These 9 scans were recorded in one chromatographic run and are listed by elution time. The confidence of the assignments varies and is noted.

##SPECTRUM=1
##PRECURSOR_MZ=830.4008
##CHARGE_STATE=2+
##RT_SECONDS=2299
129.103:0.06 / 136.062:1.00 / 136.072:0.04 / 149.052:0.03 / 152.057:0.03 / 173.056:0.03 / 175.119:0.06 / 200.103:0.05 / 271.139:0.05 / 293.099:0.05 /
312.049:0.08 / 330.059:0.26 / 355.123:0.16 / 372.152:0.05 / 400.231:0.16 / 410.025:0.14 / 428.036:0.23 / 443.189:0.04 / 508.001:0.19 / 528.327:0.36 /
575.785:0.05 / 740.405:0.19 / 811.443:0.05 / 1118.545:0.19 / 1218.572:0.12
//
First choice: N(+0.98)GAQAVC(+57.02)FAPDKPQR
Match probability: 0.95
Modifications: deamidation on N1 and carbamidomethylation on C7
Chemical formula: C70H110N22O23S
Explained intensity: 36%
Interpreted peaks: 528.327 is y4; 1118.545 is y9; 740.405 is y6; 400.231 is y3; 355.123 is b4-NH3; 175.119 is y1; 811.443 is y7; 372.152 is b4; 271.139 is internal AQA; 443.189 is b5; 173.056 is b2

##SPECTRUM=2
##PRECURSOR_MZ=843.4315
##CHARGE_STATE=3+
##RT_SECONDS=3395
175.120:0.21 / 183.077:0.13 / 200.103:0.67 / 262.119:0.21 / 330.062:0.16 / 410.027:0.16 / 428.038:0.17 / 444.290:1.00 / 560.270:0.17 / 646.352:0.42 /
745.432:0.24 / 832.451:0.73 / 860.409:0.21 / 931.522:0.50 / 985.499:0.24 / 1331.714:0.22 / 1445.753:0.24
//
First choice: AQFNVVSEAHNEGTIVSVSDGVIR
Match probability: 0.90
Modifications: none
Chemical formula: C108H174N32O38
Explained intensity: 85%
Cleavage: one end was not made by the enzyme
Interpreted peaks: 444.290 is y4; 832.451 is y8; 200.103 is b2; 931.522 is y9; 646.352 is y6; 745.432 is y7; 1445.753 is y14; 985.499 is b19²⁺; 1331.714 is y13; 262.119 is internal FN; 175.120 is y1; 183.077 is b2-NH3

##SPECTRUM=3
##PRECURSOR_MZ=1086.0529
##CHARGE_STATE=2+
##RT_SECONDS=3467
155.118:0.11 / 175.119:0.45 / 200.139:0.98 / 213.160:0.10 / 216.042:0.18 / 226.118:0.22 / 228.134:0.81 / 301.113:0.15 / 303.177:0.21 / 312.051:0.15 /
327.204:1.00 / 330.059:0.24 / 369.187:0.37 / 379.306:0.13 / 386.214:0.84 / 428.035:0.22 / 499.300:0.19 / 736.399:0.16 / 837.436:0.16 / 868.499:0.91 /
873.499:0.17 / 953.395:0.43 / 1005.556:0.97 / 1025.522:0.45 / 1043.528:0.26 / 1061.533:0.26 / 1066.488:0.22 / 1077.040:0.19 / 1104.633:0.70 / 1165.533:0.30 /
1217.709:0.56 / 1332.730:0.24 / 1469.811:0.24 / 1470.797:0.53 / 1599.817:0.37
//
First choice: GQDASIEHDIVHGLQALPNR with an M+1 precursor
Match probability: 0.99
Modifications: none
Chemical formula: C92H148N30O31
Explained intensity: 51%
Interpreted peaks: 1005.556 is y9; 868.499 is y8; 386.214 is y3; 1104.633 is y10; 1217.709 is y11; 175.119 is y1; 953.395 is b9; 369.187 is y3-NH3; 1165.533 is b11; 1469.811 is y13; 1332.730 is y12; 1066.488 is b10; 1077.040 is prec-NH3²⁺; 499.300 is y4; 301.113 is b3; 213.160 is internal IV

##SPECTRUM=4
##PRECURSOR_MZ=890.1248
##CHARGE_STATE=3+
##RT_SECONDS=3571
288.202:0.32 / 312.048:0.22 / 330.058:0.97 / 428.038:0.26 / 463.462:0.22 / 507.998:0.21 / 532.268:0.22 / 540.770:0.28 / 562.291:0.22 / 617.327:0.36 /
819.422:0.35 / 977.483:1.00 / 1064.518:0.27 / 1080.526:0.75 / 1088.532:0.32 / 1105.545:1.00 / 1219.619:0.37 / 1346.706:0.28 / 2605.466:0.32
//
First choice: QLTHVLSDDAVAAQLQSATTAEELR with an M+1 precursor
Match probability: 0.90
Modifications: none
Chemical formula: C112H187N33O42
Explained intensity: 61%
Interpreted peaks: 977.483 is y9; 1105.545 is y10; 1080.526 is b10; 617.327 is y5; 819.422 is y7; 288.202 is y2; 1088.532 is y10-NH3; 1346.706 is y12; 540.770 is b10²⁺; 562.291 is b5-NH3

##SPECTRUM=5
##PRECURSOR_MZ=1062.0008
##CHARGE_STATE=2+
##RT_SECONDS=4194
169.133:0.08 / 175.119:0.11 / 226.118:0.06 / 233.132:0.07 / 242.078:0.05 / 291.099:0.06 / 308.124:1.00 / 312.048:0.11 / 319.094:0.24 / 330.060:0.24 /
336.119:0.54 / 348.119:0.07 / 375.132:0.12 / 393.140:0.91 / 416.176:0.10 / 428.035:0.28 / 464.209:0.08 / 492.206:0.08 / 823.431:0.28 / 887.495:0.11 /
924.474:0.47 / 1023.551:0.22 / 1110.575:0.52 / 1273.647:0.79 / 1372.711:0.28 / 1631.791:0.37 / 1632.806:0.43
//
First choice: (+57.02)-DYGVGSDVYSVTSFTELAR
Match probability: 0.65
Interpreted peaks: 308.124 is a2; 393.140 is b3; 1273.647 is y11; 336.119 is b2; 1110.575 is y10; 924.474 is y8; 1632.806 is y15 M+1; 1631.791 is y15; 1372.711 is y12; 823.431 is y7; 1023.551 is y9; 375.132 is b3-H2O; 175.119 is y1; 492.206 is b4

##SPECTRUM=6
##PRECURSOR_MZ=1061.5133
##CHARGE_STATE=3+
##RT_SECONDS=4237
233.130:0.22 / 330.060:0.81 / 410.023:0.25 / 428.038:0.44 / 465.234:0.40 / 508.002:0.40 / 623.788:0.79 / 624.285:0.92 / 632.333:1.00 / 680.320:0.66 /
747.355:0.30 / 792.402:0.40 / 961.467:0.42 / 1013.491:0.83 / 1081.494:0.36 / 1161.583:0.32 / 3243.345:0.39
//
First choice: RGTSVFSGHMGELVASELC(+57.02)TVVDDGTIADR with an M+3 precursor
Match probability: 0.90
Modifications: carbamidomethylation on C19
Chemical formula: C132H215N39O48S2
Explained intensity: 58%
Interpreted peaks: 632.333 is y6; 624.285 is b12²⁺ M+1; 623.788 is b12²⁺; 680.320 is b13²⁺; 961.467 is y9; 465.234 is b9²⁺; 792.402 is b8; 1161.583 is y11; 747.355 is y7

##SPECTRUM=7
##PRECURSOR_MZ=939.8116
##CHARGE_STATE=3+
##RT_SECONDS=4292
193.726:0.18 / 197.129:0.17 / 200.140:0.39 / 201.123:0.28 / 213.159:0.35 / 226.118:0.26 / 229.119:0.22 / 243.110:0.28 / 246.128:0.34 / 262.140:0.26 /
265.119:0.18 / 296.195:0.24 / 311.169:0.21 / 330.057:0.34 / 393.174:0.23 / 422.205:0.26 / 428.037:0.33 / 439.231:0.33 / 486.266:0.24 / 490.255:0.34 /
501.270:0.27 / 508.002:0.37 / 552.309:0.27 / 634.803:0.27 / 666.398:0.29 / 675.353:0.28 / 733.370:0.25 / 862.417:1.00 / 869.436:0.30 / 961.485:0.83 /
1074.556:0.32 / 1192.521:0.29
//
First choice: LVTYQTDAN(+0.98)GQPVNQILVEAATDIDK
Match probability: 0.60
Other candidates: LVTYQTDANGQPVN(+0.98)QILVEAATDIDK - 0.15; LVTYQTDANGQPVNQILVEAATDIDK with an M+1 precursor - 0.05
The extra dalton could be deamidation or an isotope peak.
Interpreted peaks, taking the likeliest candidate: 862.417 is y8; 961.485 is y9; 213.159 is b2; 490.255 is y4; 439.231 is internal QPVN; 1074.556 is y10; 262.140 is y2; 733.370 is y7; 296.195 is b3-H2O; 311.169 is internal PVN

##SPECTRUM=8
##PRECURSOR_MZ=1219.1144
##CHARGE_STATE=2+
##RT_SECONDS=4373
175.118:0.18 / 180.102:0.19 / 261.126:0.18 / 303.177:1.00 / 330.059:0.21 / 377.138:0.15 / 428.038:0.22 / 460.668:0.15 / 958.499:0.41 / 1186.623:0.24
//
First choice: LM(+15.99)LQSAQYIADEVGGVVLDDQR with an M+1 precursor
Match probability: 0.60
Interpreted peaks: 303.177 is y2; 958.499 is y9; 261.126 is b2; 175.118 is y1

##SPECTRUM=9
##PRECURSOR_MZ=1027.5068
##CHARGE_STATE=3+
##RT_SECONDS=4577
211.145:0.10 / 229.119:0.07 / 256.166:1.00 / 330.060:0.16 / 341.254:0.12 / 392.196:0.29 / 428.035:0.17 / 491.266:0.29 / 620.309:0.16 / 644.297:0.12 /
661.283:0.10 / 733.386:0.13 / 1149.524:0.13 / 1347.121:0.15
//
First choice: LAAISDWTAENVHHAIQATADELEVGMGK with an M+3 precursor
Match probability: 0.50
Other candidates: LAAISDWTAEN(+0.98)VHHAIQATADELEVGMGK with an M+2 precursor - 0.05
The extra dalton could be deamidation or an isotope peak.
Interpreted peaks, taking the likeliest candidate: 256.166 is b3; 392.196 is y4; 491.266 is y5; 620.309 is y6; 1149.524 is y11; 733.386 is y7; 229.119 is internal EV

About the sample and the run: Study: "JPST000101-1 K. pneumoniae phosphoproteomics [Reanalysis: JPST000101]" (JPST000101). The sample was prepared from Klebsiella pneumoniae. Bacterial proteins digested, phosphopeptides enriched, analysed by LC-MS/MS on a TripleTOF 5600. Sample details: extract: phosphopeptide enrichment. Proteolytic enzyme: trypsin. Data were collected on TripleTOF 5600.